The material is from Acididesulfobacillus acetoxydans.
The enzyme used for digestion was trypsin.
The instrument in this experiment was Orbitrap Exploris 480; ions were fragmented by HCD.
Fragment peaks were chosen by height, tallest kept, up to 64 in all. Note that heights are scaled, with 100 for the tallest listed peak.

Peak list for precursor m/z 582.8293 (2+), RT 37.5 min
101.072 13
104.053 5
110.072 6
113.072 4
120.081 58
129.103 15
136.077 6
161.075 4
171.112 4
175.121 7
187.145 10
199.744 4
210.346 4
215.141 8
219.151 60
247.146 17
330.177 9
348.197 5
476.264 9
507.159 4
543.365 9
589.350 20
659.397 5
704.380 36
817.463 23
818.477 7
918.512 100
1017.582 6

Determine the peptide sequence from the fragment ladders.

The 2+ precursor ion, m/z 582.8293, has neutral mass 1163.644 Da.

y series, C-terminal end first, starting from the mass of water plus a proton (19.018):
y1 175.121: +156.103 = R
y ion 476.264: +301.143 = a stretch that the mass alone does not identify
y ion 589.350: +113.086 = L/I
y ion 704.380: +115.030 = D
y ion 817.463: +113.083 = L/I
y ion 918.512: +101.049 = T
y ion 1017.582: +99.070 = V
Step from the final y ion to the whole peptide (MH+): 147.07 = F

Here is the b series, read from the N-terminus and starting from a proton (1.007):
b2 247.146: +246.139 = possibly F + V (order not shown)
b3 348.197: +101.051 = T

Sequence with mass gaps: FVTLDL[301.143]R. L = Leu or Ile.

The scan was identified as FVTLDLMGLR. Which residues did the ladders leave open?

The gap of 301.143 is MGL, calculated 301.146.
Peptide mass: 1163.637 Da (calculated).

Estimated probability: 0.99
Explained peaks: {"104.053": "Imm-M", "120.081": "Imm-F", "171.112": "int(GL)", "175.121": "y1", "187.145": "int(TL-CO)", "215.141": "int(TL)", "219.151": "a2", "247.146": "b2", "348.197": "b3", "476.264": "y4", "589.350": "y5", "704.380": "y6", "817.463": "y7", "918.512": "y8", "1017.582": "y9"}